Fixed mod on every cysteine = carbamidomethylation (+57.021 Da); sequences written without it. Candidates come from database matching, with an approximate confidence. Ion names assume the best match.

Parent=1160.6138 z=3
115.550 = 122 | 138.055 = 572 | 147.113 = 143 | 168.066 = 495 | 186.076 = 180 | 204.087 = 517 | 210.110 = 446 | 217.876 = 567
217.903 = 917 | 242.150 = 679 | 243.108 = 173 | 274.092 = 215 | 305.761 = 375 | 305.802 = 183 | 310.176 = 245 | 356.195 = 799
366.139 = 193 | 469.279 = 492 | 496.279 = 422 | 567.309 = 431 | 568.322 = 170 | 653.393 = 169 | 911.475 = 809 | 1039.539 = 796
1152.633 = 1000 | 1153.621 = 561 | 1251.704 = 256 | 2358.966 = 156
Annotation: 147.113 is y1, 310.176 is y2, 496.279 is y4, 567.309 is y5, 911.475 is y9, 1039.539 is y10, 1152.633 is y11, 1251.704 is y12, 242.150 is b2, 356.195 is b3, 469.279 is b4, 243.108 is int QN
What it could be:
1. IQNILTEEPKVTQVYAENGTVLQGSTVASVYK (0.90)
Modifications: none | Calculated monoisotopic mass: 3478.8195 Da | Mass error: +0.0 ppm | Bond coverage: 11 of 31

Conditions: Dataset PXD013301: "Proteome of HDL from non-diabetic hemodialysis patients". Sample source (organism): Homo sapiens. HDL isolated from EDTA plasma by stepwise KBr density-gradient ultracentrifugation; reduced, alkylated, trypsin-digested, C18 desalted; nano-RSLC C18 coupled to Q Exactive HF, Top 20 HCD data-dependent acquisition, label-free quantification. Experimental condition: material: HDL from plasma; clinical group: hemodialysis, non-diabetic. The protease here was trypsin.